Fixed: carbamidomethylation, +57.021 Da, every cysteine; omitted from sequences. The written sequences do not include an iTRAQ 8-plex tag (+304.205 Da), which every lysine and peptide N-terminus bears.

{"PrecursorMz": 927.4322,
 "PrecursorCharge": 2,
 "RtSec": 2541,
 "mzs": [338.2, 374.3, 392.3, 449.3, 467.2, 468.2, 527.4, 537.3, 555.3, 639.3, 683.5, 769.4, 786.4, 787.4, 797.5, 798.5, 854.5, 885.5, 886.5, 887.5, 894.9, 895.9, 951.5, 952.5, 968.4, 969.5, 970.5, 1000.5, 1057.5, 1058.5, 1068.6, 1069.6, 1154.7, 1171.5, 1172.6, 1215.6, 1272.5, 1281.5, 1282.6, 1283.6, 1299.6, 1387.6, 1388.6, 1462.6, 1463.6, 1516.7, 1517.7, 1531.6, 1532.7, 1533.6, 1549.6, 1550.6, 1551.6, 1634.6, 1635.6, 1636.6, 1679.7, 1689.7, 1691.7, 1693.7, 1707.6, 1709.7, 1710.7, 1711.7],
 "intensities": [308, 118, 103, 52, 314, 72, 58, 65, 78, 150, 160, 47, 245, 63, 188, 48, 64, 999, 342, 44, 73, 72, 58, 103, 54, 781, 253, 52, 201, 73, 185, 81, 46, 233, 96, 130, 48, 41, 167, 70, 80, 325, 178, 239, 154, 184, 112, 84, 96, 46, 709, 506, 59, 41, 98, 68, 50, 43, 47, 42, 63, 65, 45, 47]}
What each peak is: {"885.5": "y7", "969.5": "b6", "886.5": "y7 M+1", "1387.6": "b10", "467.2": "y3", "338.2": "y2", "970.5": "b6 M+1", "786.4": "y6", "1462.6": "y12", "1171.5": "y10", "1057.5": "y9", "797.5": "b4", "1068.6": "b7", "1516.7": "b11", "1388.6": "b10 M+1", "1282.6": "y11-17", "683.5": "b3", "1463.6": "y12 M+1", "639.3": "y5", "1215.6": "b8", "1517.7": "b11 M+1", "952.5": "b6-17", "392.3": "b1", "1172.6": "y10 M+1", "1069.6": "b7 M+1", "1299.6": "y11", "555.3": "b2", "1058.5": "y9 M+1", "468.2": "y3 M+1", "1283.6": "y11-17 M+1", "537.3": "b2-18", "854.5": "b5", "787.4": "y6 M+1", "527.4": "a2", "951.5": "b6-18", "449.3": "y3-18", "1000.5": "y8", "1679.7": "b12", "798.5": "b4 M+1", "1281.5": "y11-18"}
Top hit: SYQNGDVFGDEYR (prob. 0.99)
Modifications: only the fixed ones
Precursor error: -1.9 ppm
Bond coverage: 11 of 12
Neutral mass: 1852.850 Da
Stretches of unproven order: G9-D10

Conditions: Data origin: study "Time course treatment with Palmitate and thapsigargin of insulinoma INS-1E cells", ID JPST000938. Sample: Rattus rattus. Sample details: material: INS-1E insulinoma cells; strain: INS-1E. Proteins were proteolysed with trypsin. Instrument: LTQ Orbitrap Velos; fragmentation: CID. Low-resolution MS/MS; allow 0.5 m/z on fragment masses.